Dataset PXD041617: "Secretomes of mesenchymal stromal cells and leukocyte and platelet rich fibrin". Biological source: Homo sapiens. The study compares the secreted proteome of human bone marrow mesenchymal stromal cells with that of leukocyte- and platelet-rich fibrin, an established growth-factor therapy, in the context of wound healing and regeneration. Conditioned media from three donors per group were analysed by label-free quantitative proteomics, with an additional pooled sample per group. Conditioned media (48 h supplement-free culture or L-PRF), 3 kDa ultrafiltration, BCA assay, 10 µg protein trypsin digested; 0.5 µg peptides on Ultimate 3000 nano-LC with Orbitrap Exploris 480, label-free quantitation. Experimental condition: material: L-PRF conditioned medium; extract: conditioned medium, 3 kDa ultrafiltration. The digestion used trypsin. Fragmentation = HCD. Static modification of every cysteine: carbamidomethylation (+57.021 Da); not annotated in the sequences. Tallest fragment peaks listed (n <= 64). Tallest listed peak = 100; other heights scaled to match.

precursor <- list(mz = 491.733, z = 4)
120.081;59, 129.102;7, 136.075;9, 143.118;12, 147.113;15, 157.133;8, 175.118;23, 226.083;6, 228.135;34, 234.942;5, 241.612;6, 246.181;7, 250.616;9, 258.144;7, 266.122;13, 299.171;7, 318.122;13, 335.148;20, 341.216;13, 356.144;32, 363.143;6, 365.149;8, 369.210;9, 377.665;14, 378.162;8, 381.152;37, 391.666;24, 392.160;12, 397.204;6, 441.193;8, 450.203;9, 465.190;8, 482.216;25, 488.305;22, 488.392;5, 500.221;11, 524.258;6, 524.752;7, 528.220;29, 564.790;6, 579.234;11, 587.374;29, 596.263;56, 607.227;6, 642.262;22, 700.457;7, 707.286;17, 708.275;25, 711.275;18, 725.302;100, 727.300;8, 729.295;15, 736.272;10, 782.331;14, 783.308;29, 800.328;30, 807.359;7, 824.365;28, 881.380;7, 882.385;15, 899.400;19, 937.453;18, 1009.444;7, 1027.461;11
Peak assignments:
175.118,y1+ +R
335.148,y2+ +C
482.216,y3+ +F
241.612,y3++
596.263,y4+ +N
725.302,y5+ +E
824.365,y6+ +V
937.453,y7+ +L
266.122,b2+ +HQ
381.152,b3+ +D
528.220,b4+ +F
642.262,b5+ +N
729.295,b6+ +S
365.149,b6++
800.328,b7+ +A
899.400,b8+ +V
450.203,b8++
1027.461,b9+ +Q
318.122,y2-NH3+
465.190,y3-NH3+
579.234,y4-NH3+
707.286,y5-H2O+
708.275,y5-NH3+
524.258,y8-H2O++
524.752,y8-NH3++
363.143,b3-H2O+
711.275,b6-H2O+
356.144,b6-H2O++
783.308,b7-NH3+
391.666,b7-H2O++
392.160,b7-NH3++
881.380,b8-H2O+
441.193,b8-H2O++
1009.444,b9-H2O+
500.221,a4+
228.135,int VQ
258.144,int SAV
299.171,int AVQ
341.216,int VQL
120.081,immonium F
Proposed peptide: HQDFNSAVQLVENFCR
Reliability: very strong
PTMs: only the fixed ones
Formula: C84H126N26O27S
Monoisotopic mass: 1962.9006 Da
Explained intensity: 77%
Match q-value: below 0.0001
Protein: Prothrombin (F2, P00734)
Residues: 248-263
Precursor neutral mass: 1962.903 Da
Order taken from the database: H1-Q2